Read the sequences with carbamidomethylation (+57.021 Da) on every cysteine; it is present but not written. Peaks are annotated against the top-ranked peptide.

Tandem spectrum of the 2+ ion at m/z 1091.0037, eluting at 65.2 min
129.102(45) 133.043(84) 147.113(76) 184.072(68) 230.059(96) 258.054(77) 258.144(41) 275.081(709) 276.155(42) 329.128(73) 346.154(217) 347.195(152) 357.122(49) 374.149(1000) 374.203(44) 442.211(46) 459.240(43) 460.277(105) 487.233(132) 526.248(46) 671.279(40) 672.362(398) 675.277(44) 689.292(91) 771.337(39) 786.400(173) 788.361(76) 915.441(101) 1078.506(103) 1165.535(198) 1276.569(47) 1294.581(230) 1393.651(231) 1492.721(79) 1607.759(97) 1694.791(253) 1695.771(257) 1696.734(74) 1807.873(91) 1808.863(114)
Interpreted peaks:
* 147.113 = y1 +K
* 276.155 = y2 +E
* 347.195 = y3 +A
* 460.277 = y4 +I
* 672.362 = y6 +PD
* 786.400 = y7 +N
* 915.441 = y8 +E
* 1078.506 = y9 +Y
* 1165.535 = y10 +S
* 1294.581 = y11 +E
* 1393.651 = y12 +V
* 1492.721 = y13 +V
* 1607.759 = y14 +D
* 1694.791 = y15 +S
* 1807.873 = y16 +I
* 275.081 = b2 +CN
* 374.149 = b3 +V
* 487.233 = b4 +I
* 689.292 = b6 +SD
* 788.361 = b7 +V
* 129.102 = y1-H2O
* 258.144 = y2-H2O
* 1276.569 = y11-H2O
* 258.054 = b2-NH3
* 357.122 = b3-NH3
* 671.279 = b6-H2O
* 771.337 = b7-NH3
* 133.043 = a1
* 346.154 = a3
* 459.240 = a4
* 526.248 = int(PDIAE)
* 1808.863 = y16 isotope
Best candidate: CNVISDVVESYENPDIAEK (99%)
Formula: C92H145N23O36S | Calculated mass: 2179.9943 Da | Matched intensity: 88% | Cleavages seen: 16 of 18 | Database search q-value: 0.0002 | Residues the ladder does not order: C1-N2, P14-D15

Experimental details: Peptides were produced with trypsin as the protease. The spectra come from Orbitrap Exploris 480, and fragmentation was by HCD.